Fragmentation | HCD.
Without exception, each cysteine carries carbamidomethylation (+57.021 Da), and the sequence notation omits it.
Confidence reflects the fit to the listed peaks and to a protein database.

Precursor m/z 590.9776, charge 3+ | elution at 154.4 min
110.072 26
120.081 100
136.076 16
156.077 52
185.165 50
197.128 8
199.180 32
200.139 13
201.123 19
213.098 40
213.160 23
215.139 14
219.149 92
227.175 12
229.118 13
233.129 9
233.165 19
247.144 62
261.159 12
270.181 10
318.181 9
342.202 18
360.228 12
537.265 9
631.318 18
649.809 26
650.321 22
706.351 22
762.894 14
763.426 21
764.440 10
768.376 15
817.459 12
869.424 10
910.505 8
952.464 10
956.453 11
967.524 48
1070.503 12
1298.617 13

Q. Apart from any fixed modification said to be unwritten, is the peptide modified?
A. No, none.

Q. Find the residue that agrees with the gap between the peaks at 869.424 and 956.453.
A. The residue matching the gap of 87.029 is serine (S), residue mass 87.032.

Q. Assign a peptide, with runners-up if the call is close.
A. VFLIDLNSTHGTFLGH
Match confidence: 99%

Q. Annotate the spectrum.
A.
imm(H) 110.072
imm(F) 120.081
y1 156.077
int. LI-CO 199.180
int. ID-CO 201.123
y2 213.098
a2 219.149
int. LI 227.175
int. ID 229.118
int. FL-CO 233.165
b2 247.144
int. FL 261.159
int. FLG 318.181
int. LID 342.202
b3 360.228
y6 631.318
y12++ 649.809
y13++ 706.351
y14++ 762.894
y7 768.376
y8 869.424
y9 956.453
y10 1070.503
y12 1298.617